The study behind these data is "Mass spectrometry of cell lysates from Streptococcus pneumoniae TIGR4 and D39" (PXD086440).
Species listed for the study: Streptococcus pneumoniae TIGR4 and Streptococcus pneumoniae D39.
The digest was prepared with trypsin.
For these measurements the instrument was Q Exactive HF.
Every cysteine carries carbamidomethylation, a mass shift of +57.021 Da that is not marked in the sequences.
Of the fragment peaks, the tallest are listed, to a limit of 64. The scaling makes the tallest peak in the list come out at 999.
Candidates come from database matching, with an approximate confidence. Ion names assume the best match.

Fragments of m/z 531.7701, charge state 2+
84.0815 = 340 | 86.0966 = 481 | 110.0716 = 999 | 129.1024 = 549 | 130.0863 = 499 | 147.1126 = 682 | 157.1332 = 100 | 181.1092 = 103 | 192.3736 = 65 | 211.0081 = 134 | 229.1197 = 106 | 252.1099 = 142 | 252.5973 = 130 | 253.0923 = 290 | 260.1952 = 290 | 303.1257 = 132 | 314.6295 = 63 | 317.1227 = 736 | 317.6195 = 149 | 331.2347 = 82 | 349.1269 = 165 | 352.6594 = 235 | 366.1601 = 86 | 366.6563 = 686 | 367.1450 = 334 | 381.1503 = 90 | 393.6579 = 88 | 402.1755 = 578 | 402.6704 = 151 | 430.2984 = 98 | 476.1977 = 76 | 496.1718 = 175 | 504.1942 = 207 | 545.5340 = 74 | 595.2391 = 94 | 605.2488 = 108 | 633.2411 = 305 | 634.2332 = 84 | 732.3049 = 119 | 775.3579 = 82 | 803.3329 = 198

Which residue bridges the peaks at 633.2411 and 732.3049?
A difference of 99.0638 is observed; it matches valine (V), residue mass 99.0684.

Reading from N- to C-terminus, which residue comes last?
K, that is, lysine.

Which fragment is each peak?
immonium K-NH3 at 84.0815 | immonium L/I at 86.0966 | immonium H at 110.0716 | y1-H2O at 129.1024 | y1-NH3 at 130.0863 | y1 at 147.1126 | int(EV) at 229.1197 | int(NH) at 252.1099 | b4 2+ at 252.5973 | b2 at 253.0923 | y2 at 260.1952 | b5 2+ at 317.1227 | y3 at 331.2347 | b3-H2O at 349.1269 | b6 2+ at 366.6563 | int(NHE) at 381.1503 | b7-NH3 2+ at 393.6579 | b7 2+ at 402.1755 | y4 at 430.2984 | a4 at 476.1977 | b4 at 504.1942 | b5 at 633.2411 | b6 at 732.3049 | b7 at 803.3329

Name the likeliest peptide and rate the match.
1. HDNHEVAIK (99%)

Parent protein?
NADH oxidase (nox, A0A0H2UQZ4, Streptococcus pneumoniae), residues 382 to 390.

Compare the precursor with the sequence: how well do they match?
The error is +0.2 ppm, given a calculated m/z of 531.7700.

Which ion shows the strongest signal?
m/z 110.0716 is identified as immonium H, representing the immonium ion of histidine.

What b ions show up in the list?
b2, b4, b5, b6 and b7.